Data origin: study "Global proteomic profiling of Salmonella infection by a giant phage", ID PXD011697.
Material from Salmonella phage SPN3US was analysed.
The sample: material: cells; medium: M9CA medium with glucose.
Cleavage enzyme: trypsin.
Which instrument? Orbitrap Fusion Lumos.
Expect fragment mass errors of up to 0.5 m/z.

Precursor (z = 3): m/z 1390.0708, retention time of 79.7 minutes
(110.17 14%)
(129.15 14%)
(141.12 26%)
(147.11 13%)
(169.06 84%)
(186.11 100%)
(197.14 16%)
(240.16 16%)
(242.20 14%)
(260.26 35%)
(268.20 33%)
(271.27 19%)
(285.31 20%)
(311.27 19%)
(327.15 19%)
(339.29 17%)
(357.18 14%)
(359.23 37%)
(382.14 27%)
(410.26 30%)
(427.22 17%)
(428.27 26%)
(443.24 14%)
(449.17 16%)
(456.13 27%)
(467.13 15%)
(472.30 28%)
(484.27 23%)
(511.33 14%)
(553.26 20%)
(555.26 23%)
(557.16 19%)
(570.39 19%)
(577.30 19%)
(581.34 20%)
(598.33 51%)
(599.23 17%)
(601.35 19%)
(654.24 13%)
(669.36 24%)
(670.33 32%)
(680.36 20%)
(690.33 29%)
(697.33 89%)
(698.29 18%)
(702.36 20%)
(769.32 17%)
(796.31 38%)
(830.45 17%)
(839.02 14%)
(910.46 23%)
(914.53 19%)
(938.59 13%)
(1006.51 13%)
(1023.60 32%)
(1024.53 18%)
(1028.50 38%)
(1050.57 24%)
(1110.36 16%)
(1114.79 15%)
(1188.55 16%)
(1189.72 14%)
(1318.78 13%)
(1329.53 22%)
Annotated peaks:
- 110.17: H immonium
- 129.15: y1-H2O+
- 147.11: y1+
- 242.20: b3+ or y2-H2O+
- 260.26: y2+
- 359.23: y3+
- 410.26: b4-NH3+
- 427.22: b4+
- 472.30: y4+
- 484.27: b5+
- 581.34: b6-NH3+
- 598.33: b6+
- 599.23: b6+ isotope
- 601.35: y5+
- 669.36: a7+
- 680.36: b7-NH3+
- 697.33: b7+
- 698.29: b7+ isotope
- 702.36: y6+
- 796.31: b8+
- 830.45: y7+
- 910.46: b9+
- 1006.51: b10-NH3+
- 1023.60: b10+
- 1024.53: b10+ isotope
- 1028.50: y9+
- 1050.57: b20++
- 1114.79: b21++
- 1188.55: y10+
- 1189.72: y10+ isotope
- 1318.78: y24-H2O++
Candidate: AAVK[Carbamidomethyl]GNVVNLSLGFSHPVDHQLPAGITAEC[Carbamidomethyl]PTQTEIVLK (confidence 0.75) / anything else (confidence 0.25)
Neutral mass: 4167.191 Da